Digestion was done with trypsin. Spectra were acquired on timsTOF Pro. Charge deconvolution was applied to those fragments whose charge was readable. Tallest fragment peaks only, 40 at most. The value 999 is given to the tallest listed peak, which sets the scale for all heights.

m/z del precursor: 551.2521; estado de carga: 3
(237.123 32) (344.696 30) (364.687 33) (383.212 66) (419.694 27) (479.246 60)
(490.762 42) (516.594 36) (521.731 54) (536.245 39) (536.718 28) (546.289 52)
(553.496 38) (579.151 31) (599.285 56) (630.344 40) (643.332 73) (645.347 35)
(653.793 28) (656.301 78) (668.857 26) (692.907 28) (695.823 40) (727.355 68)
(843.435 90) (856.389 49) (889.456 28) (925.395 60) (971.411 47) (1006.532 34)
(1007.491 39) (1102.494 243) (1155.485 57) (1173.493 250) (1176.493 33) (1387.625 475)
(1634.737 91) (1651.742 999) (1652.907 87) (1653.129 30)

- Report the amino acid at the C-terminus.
  R (arginine).

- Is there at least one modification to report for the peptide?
  Yes, hydroxyisobutyrylation on K3.

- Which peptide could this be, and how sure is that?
  TYK(hib)MADEAGSEAHR
Confidence: very likely

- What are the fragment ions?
    237.12 a2
  383.21 y3
  419.69 y8-H2O 2+
  479.25 b3
  521.73 y10 2+
  599.29 y5
  656.30 y6
  727.36 y7
  856.39 y8
  925.40 b7
  971.41 y9
  1155.49 y11-H2O
  1173.49 y11
  1387.63 y12
  1651.74 prec

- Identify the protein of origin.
  Fibrinogen alpha chain (Fga, E9PV24), residues 522 to 535.

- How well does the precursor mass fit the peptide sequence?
  Error in ppm: +2.2 (calculated m/z 551.2509).

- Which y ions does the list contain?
  y3, y5, y6, y7, y8, y9, y10, y11 and y12.